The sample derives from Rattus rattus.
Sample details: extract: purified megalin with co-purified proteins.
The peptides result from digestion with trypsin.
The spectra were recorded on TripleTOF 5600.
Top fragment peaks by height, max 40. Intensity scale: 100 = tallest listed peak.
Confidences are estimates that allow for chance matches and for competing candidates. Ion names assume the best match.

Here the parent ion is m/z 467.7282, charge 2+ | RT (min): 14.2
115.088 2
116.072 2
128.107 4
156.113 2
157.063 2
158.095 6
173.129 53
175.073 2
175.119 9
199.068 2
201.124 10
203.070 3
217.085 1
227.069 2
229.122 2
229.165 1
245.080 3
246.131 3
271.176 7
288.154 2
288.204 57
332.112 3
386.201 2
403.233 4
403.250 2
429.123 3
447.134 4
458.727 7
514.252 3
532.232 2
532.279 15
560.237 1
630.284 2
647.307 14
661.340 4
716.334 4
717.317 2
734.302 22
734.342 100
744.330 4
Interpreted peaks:
175.119: y(1) +R
288.204: y(2) +L
403.233: y(3) +D
532.279: y(4) +E
647.307: y(5) +D
734.342: y(6) +S
201.124: b(2) +SL
288.154: b(3) +S
532.232: b(5) +DE
158.095: y(1)-NH3
271.176: y(2)-NH3
386.201: y(3)-NH3
630.284: y(5)-NH3
716.334: y(6)-H2O
717.317: y(6)-NH3
173.129: a(2)
458.727: p-H2O²⁺
217.085: int. DE-CO
227.069: int. DE-H2O
229.122: int. DL
245.080: int. DE
332.112: int. SDE
Top candidate: SLSDEDLR (prob. 0.99)
Chemical formula: C37H63N11O17 | Mass error: +1.6 ppm | Matched intensity: 82% | Precursor neutral mass: 933.442 Da | Residues whose order the peaks leave open: S1-L2